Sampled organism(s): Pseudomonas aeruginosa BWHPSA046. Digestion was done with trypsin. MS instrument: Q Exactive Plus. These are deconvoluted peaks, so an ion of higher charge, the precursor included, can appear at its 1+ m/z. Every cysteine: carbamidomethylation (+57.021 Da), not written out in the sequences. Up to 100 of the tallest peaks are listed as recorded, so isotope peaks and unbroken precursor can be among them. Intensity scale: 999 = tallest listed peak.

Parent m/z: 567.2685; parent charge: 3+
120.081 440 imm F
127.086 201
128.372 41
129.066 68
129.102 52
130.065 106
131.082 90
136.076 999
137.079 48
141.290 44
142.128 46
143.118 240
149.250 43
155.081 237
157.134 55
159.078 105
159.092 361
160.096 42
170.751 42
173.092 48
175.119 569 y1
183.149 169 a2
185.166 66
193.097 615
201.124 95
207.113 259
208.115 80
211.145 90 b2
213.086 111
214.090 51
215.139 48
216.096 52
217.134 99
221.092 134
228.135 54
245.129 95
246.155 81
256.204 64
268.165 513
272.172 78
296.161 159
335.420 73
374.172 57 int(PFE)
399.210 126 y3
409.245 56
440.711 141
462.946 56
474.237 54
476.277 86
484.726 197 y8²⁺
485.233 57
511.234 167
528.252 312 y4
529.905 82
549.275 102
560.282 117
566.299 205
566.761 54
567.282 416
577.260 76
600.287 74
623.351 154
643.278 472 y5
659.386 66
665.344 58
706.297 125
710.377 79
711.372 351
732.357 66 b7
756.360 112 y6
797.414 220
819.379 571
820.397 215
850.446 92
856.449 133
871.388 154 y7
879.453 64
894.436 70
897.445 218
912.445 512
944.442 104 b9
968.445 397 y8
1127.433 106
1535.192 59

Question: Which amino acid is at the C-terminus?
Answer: Arginine, R.

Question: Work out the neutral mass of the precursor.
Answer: 1698.784 Da, the result of (m/z minus 1.00728) times 3.

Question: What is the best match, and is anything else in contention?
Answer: LPFESASPDIDESHR (99%)